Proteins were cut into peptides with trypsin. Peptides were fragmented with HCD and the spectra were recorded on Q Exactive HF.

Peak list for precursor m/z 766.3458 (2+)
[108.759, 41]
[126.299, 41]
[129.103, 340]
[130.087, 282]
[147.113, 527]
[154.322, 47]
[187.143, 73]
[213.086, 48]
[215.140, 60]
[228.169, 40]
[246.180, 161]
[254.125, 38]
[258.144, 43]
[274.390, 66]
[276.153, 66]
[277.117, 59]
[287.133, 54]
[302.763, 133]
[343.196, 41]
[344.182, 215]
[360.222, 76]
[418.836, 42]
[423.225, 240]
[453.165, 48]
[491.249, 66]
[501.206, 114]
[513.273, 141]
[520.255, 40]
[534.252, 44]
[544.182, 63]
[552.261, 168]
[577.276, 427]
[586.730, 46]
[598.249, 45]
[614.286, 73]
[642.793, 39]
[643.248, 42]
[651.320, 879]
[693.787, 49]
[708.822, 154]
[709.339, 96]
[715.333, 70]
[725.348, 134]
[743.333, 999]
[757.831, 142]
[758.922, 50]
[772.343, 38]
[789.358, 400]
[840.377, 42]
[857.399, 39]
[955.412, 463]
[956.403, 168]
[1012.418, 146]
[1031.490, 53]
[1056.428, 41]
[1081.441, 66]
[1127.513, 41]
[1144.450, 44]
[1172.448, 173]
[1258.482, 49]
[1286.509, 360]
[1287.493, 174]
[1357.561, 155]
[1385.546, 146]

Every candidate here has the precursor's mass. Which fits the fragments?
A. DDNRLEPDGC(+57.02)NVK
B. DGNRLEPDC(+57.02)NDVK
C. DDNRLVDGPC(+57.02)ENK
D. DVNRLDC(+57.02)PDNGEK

Option: A; peptide: DDNRLEPDGC(+57.02)NVK. Ion matches (b and y): 18 for A, 4 for B, 6 for C and 3 for D.

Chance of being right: 0.99
Assigned peaks:
y1: 147.113
y2: 246.180
y3: 360.222
y4: 520.255
y5: 577.276
y7: 789.358
y9: 1031.490
y11++: 651.320
y12++: 708.822
b4: 501.206
b5: 614.286
b6: 743.333
b7: 840.377
b8: 955.412
b9: 1012.418
b10: 1172.448
b10++: 586.730
b11: 1286.509
y1-H2O: 129.103
y1-NH3: 130.087
y2-H2O: 228.169
y3-NH3: 343.196
y7-NH3: 772.343
y11-NH3++: 642.793
a6: 715.333
precursor-NH3++: 757.831
internal PD: 213.086
internal PDGC(+57.02)N: 544.182
internal PDGC(+57.02)NV: 643.248